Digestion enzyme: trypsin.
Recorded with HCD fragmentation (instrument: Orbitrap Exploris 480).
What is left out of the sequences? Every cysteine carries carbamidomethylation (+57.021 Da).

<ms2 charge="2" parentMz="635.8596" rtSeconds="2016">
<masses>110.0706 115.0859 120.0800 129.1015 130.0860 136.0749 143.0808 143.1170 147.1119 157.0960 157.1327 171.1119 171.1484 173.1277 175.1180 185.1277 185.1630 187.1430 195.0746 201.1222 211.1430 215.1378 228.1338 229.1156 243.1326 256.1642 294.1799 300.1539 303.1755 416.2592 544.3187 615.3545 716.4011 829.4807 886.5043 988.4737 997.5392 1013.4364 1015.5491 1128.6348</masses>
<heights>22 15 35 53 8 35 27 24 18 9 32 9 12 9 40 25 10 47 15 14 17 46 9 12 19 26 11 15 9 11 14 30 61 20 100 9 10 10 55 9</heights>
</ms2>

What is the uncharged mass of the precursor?
Evaluating 2 × (m/z − 1.00728) gives 1269.705 Da.

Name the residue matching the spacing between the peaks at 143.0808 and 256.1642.
The difference is 113.0834, which corresponds to leucine or isoleucine (L/I), residue mass 113.0841.

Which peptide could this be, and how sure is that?
#1 AALEGLTAQLQR, firm, 99%

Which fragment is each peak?
y1 175.1180
y2 303.1755
y3 416.2592
y4 544.3187
y5 615.3545
y6 716.4011
y7 829.4807
y8 886.5043
y9 1015.5491
y10 1128.6348
b2 143.0808
b3 256.1642
y9-H2O 997.5392
a2 115.0859
internal-GL-CO 143.1170
internal-AL-CO 157.1327
internal-GL 171.1119
internal-AL 185.1277
internal-LT-CO 187.1430
internal-LT 215.1378
internal-LE 243.1326
internal-LEG 300.1539

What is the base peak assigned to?
The annotation at m/z 886.5043 is y8, which stands for the last 8 residues (GLTAQLQR), charge 1+.

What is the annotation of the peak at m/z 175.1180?
m/z 175.1180 represents y1, namely the last residue (R), charge 1+.

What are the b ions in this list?
b2 and b3.